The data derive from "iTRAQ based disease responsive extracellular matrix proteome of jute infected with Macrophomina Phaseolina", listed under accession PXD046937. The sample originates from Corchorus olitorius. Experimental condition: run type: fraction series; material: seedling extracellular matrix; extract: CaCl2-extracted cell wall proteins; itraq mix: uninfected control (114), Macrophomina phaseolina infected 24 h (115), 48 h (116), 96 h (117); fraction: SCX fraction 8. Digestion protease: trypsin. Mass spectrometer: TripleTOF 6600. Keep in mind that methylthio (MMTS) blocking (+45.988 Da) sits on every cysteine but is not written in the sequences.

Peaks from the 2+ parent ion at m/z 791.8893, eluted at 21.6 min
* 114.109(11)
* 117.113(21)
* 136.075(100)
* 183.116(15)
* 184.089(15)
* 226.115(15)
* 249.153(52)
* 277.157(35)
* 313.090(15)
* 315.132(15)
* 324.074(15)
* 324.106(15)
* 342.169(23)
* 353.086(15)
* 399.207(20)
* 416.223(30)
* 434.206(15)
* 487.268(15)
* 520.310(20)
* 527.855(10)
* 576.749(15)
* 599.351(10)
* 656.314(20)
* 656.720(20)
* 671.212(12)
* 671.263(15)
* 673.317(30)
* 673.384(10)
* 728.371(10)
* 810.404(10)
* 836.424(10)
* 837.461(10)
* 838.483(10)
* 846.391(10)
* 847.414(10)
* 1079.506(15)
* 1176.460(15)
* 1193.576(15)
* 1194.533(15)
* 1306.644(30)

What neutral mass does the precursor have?
Taking the proton mass 1.00728 off the m/z and then multiplying by 2 gives 1581.764 Da.

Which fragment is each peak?
m/z 416.223: y4
m/z 487.268: y5 +A
m/z 673.317: y6 +W
m/z 836.424: y7 +Y
m/z 1079.506: y9 +NE
m/z 1193.576: y10 +N
m/z 1306.644: y11 +I
m/z 277.157: b2 +YL
m/z 342.169: y3-NH3
m/z 399.207: y4-NH3
m/z 656.314: y6-NH3
m/z 1176.460: y10-NH3
m/z 249.153: a2
m/z 136.075: imm. Y

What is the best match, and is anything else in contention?
  YLINNEYWAGPSR | confident, 99%

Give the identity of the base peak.
The signal at m/z 136.075 is annotated imm. Y: the immonium ion of tyrosine.